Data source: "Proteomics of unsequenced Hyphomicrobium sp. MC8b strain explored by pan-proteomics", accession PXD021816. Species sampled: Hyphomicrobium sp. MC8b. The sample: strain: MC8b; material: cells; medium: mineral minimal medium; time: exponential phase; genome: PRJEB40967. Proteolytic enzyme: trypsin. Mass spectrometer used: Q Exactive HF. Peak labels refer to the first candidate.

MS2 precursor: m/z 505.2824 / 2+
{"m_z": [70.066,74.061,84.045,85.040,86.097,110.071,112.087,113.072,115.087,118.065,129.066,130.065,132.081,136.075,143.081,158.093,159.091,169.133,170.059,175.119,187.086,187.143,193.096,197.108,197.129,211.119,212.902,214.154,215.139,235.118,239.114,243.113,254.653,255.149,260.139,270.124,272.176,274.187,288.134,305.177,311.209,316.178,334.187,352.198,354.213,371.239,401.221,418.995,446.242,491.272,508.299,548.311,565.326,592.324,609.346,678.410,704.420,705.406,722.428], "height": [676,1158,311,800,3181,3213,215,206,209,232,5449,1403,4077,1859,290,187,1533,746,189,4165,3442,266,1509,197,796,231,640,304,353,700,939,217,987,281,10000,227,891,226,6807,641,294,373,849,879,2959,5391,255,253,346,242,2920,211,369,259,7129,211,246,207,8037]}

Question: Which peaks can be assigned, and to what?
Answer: 70.07 [Imm-P]; 74.06 [a1]; 86.10 [Imm-L/I]; 110.07 [Imm-H]; 112.09 [Imm-R-NH3]; 158.09 [y1-NH3]; 159.09 [Imm-W]; 169.13 [int PV-CO]; 175.12 [y1]; 187.14 [int IT-CO]; 197.13 [int PV]; 211.12 [int TH-CO]; 215.14 [int IT]; 235.12 [int HP]; 239.11 [int TH]; 254.65 [y4^2]; 260.14 [a2]; 270.12 [b2-H2O]; 274.19 [y2]; 288.13 [b2]; 305.18 [y5^2]; 334.19 [int HPV]; 352.20 [int ITH]; 354.21 [y3-NH3]; 371.24 [y3]; 401.22 [b3]; 446.24 [y7-NH3^2]; 491.27 [y4-NH3]; 508.30 [y4]; 592.32 [y5-NH3]; 609.35 [y5]; 704.42 [y6-H2O]; 705.41 [y6-NH3]; 722.43 [y6]

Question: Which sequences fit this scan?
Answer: {"TWITHPVR": 0.99}

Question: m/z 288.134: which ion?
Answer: m/z 288.134, ion b2, the first 2 residues (TW), charge 1+.

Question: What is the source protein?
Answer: (2S)-methylsuccinyl-CoA dehydrogenase (SAMN04488557_0101, A0A1I7MTN7, Hyphomicrobium facile), residues 322 to 329; number of other genes with the same peptide: 1.

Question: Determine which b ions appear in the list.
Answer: b2 and b3.

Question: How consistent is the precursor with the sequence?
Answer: Compared with the calculated m/z (505.2825), the error amounts to -0.2 ppm.